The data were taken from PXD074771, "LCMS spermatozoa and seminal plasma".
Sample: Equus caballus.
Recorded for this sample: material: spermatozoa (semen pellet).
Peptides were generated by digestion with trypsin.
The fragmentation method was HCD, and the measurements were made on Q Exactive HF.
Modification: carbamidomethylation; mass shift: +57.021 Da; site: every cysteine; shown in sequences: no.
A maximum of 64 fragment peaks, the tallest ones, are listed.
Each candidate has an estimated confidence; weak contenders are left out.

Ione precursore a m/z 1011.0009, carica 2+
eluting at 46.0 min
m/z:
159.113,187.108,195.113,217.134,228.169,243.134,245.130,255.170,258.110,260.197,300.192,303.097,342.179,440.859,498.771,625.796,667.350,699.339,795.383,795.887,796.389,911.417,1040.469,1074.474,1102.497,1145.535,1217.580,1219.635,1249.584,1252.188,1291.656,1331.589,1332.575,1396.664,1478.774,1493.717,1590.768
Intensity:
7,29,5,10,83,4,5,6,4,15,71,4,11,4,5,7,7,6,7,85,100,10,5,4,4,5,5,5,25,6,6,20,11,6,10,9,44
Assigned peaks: 796.389 y14^2 M+1, 795.887 y14^2, 300.192 b3, 1590.768 y14, 187.108 b2, 1249.584 y11, 260.197 y2, 342.179 int. PPF, 1493.717 y13, 159.113 a2, 795.383 y7, 699.339 int. PFPIDE, 1396.664 y12, 245.130 int. LM, 195.113 int. PP, 258.110 int. AAD
Interpretation: SVLMPPFPIDEDYAADLK - very likely, 90%
Modifications: none
Share of listed intensity explained: 66%
Bond coverage: 8 of 17
Source protein: Serine/threonine-protein phosphatase with EF-hands (PPEF1, A0A9L0S9S7)
Taxon: Equus caballus
Observed mass: 2019.987 Da